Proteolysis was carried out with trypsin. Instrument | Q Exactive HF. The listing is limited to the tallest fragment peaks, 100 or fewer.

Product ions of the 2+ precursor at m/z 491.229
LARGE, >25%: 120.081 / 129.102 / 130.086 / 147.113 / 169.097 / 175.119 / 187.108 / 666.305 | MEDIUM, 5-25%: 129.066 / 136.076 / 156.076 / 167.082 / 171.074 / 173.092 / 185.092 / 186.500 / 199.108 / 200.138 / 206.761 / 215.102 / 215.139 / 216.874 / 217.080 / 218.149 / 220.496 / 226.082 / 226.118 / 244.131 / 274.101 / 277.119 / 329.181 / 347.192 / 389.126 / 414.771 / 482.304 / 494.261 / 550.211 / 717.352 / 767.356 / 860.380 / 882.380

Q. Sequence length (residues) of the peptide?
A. Residue count: 9.

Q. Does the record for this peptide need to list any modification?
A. Negative.

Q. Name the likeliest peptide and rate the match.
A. VDTGDFEAK - 99%

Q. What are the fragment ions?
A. 147.11 [y(1)], 218.15 [y(2)], 347.19 [y(3)], 494.26 [y(4)], 666.31 [y(6)], 767.36 [y(7)], 882.38 [y(8)], 215.10 [b(2)], 129.10 [y(1)-H2O], 130.09 [y(1)-NH3], 200.14 [y(2)-H2O], 329.18 [y(3)-H2O], 187.11 [a(2)], 217.08 [int(DT)], 274.10 [int(DTG)], 277.12 [int(FE)], 389.13 [int(DTGD)], 120.08 [immonium F]

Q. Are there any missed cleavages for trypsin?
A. Count: 0.